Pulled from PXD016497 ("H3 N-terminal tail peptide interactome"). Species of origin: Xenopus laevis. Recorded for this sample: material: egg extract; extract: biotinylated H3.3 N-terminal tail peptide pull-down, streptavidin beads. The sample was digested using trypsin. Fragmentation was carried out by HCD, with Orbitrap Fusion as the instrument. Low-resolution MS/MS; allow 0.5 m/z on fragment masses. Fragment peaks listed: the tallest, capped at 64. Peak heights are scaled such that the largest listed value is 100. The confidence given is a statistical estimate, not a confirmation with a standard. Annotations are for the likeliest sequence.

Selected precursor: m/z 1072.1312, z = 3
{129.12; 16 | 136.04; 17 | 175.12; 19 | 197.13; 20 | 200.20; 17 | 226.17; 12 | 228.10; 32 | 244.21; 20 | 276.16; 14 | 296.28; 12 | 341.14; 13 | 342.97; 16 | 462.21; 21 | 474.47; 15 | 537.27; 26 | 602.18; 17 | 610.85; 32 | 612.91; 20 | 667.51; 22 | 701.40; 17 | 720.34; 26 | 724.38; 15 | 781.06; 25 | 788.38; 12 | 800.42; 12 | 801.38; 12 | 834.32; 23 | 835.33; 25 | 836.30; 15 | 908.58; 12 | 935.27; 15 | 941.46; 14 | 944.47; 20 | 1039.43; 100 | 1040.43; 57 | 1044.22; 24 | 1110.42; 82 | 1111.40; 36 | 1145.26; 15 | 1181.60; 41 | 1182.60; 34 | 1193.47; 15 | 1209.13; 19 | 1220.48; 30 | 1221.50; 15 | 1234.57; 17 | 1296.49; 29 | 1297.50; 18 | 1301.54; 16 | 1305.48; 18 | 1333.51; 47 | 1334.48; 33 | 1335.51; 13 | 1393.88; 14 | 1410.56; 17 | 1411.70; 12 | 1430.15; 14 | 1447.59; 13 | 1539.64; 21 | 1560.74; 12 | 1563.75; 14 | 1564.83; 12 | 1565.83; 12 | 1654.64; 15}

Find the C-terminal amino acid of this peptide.
The residue is arginine (R).

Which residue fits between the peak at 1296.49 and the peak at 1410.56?
Here the gap is 114.07, a match for asparagine (N) with its residue mass of 114.04.

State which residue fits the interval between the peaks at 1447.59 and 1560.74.
It works out to 113.15, which fits leucine or isoleucine (L/I) (residue mass 113.08).

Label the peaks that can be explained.
175.12 = y1; 276.16 = y2; 462.21 = y3; 296.28 = y4^2+; 720.34 = y5; 835.33 = y6; 1039.43 = y8; 1110.42 = y9; 1181.60 = y10; 1296.49 = y11; 1410.56 = y12; 1539.64 = y13; 1654.64 = y14; 941.46 = y16^2+; 944.47 = b8; 537.27 = b9^2+; 1220.48 = b10; 610.85 = b10^2+; 1333.51 = b11; 667.51 = b11^2+; 1447.59 = b12; 724.38 = b12^2+; 1560.74 = b13; 781.06 = b13^2+; 836.30 = y6 M+1; 1040.43 = y8 M+1; 1111.40 = y9 M+1; 1182.60 = y10 M+1; 1221.50 = b10 M+1; 1297.50 = y11 M+1; 1334.48 = b11 M+1; 1411.70 = y12 M+1

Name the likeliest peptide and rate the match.
TGDQEERQEFINLDENDAAGFDEEWTR (99%)

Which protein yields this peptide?
Uncharacterized protein LOC495425 isoform X1 (mlf2.S, A0A8J0T501), residues 197 to 223 (shared; other genes: 1).

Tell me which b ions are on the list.
b8, b9, b10, b11, b12 and b13.

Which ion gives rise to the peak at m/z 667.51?
m/z: 667.51 | Ion: b11^2+ | Description: the first 11 residues (TGDQEERQEFI), charge 2+